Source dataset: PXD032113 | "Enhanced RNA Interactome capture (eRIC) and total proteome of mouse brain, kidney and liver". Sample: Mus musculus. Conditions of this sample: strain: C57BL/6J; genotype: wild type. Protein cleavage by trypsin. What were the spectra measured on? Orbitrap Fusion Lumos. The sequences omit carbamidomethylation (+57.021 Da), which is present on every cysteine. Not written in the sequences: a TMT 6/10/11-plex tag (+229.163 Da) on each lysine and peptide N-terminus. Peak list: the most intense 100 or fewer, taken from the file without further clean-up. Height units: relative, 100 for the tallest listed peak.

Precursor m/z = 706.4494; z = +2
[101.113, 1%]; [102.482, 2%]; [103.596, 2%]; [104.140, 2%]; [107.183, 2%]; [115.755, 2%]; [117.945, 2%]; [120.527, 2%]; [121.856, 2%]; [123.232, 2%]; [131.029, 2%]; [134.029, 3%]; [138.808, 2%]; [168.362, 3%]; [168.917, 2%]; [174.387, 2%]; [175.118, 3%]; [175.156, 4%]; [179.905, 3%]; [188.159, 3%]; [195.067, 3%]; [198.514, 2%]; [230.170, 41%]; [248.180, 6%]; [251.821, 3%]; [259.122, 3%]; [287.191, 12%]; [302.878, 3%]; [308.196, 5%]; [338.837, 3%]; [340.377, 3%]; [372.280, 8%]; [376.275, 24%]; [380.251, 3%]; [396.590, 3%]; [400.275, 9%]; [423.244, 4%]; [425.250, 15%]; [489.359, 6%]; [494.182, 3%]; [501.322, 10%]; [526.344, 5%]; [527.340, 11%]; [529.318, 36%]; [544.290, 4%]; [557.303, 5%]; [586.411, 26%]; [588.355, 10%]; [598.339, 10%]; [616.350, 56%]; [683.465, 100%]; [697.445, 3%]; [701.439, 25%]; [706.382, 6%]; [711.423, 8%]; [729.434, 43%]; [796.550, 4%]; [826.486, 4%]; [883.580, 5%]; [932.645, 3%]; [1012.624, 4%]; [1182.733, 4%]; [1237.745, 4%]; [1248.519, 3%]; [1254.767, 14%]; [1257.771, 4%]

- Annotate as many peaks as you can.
  376.28: y1 +K | 489.36: y2 +L | 586.41: y3 +P | 683.47: y4 +P | 796.55: y5 +L | 883.58: y6 +S | 1012.62: y7 +E | 287.19: b1 +G | 400.28: b2 +L | 529.32: b3 +E | 616.35: b4 +S | 729.43: b5 +L | 826.49: b6 +P | 598.34: b4-H2O | 711.42: b5-H2O | 372.28: a2 | 501.32: a3 | 588.36: a4 | 701.44: a5 | 697.45: parent-H2O++ | 308.20: LPP internal | 230.17: tag ion

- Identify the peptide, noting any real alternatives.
  GLESLPPLK
Reliability: confident
Next best: none close

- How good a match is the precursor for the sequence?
  The calculated value is m/z 706.4499, and the resulting error is -0.7 ppm.

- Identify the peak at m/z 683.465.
  The ion at m/z 683.465 is y4, corresponding to the last 4 residues (PPLK), charge 1+.

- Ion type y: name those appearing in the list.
  y1, y2, y3, y4, y5, y6 and y7.